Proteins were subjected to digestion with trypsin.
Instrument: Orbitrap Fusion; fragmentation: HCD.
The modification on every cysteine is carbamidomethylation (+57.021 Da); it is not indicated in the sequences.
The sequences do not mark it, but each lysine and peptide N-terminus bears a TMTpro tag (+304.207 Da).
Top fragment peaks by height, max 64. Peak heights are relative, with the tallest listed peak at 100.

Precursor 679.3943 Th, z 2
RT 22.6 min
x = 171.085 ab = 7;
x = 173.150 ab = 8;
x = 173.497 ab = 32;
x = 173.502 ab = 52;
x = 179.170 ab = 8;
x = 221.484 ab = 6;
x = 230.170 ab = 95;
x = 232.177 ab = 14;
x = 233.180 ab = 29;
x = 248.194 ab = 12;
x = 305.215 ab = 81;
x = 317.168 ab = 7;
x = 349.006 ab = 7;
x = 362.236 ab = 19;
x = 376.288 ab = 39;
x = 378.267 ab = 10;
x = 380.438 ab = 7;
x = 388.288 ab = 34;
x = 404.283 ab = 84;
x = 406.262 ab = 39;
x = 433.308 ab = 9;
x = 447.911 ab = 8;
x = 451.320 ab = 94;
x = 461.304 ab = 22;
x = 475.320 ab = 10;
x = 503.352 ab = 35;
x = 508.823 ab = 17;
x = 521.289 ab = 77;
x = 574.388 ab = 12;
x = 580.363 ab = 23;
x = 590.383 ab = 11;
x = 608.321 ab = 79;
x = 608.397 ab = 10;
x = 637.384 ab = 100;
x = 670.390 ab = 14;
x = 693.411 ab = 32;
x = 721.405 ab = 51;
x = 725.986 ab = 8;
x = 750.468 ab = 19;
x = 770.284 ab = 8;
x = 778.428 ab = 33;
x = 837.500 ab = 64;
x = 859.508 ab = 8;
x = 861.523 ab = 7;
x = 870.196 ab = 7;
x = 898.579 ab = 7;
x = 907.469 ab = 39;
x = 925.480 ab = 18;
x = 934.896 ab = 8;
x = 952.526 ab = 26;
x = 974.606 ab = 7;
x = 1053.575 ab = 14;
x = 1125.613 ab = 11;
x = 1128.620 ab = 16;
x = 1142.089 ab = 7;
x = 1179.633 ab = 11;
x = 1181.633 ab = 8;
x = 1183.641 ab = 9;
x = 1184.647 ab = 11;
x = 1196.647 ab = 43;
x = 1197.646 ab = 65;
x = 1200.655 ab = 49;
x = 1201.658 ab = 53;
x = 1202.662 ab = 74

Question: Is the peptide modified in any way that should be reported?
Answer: Modifications to report: none.

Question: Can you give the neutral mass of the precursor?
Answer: The value is 1356.774 Da, the product of (m/z − 1.00728) and 2.

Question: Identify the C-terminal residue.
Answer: That is lysine (K).

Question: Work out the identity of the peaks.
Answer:
305.215  intact tag
378.267  a1
406.262  b1
433.308  y1-18
451.320  y1
521.289  b2
580.363  y2
608.321  b3
637.384  y3
670.390  p-18^2+
693.411  a4
721.405  b4
750.468  y4
778.428  b5
837.500  y5
907.469  b6
952.526  y6

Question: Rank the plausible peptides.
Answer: {"TDSIGEK": 0.90, "TDSLGEK": 0.10}
The sequence fits with Ile and with Leu.